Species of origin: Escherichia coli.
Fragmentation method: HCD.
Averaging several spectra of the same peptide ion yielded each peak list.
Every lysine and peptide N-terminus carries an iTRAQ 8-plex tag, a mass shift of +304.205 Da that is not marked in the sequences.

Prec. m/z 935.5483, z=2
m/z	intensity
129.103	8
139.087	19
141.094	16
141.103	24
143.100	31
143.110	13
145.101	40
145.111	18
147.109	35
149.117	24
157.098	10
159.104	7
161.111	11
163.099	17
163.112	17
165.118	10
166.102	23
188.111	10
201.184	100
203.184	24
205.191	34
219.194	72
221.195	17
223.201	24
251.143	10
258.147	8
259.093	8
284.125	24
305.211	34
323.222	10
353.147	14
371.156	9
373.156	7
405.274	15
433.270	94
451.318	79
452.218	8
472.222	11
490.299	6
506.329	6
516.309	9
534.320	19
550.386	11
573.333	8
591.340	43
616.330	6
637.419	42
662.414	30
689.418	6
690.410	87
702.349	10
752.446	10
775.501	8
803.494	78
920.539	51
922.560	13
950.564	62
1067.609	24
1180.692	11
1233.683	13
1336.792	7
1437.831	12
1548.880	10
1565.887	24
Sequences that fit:
* QTGVIFPADSVK (0.99)
Theoretical neutral mass: 1869.0821 Da | Matched intensity: 53% | Bonds covered: 10 of 11 | Species: Escherichia coli
Assigned peaks: 129.103 int(GV-CO) | 157.098 int(GV) | 258.147 int(TGV) | 284.125 int(PAD) | 305.211 tag ion | 371.156 int(PADS) | 405.274 a1 | 433.270 b1 | 451.318 y1 | 506.329 a2 | 516.309 b2-H2O | 534.320 b2 | 550.386 y2 | 573.333 b3-H2O | 591.340 b3 | 637.419 y3 | 662.414 a4 | 690.410 b4 | 752.446 y4 | 775.501 a5 | 803.494 b5 | 920.539 y6 | 922.560 a6 | 950.564 b6 | 1067.609 y7 | 1180.692 y8 | 1233.683 b9 | 1336.792 y10 | 1437.831 y11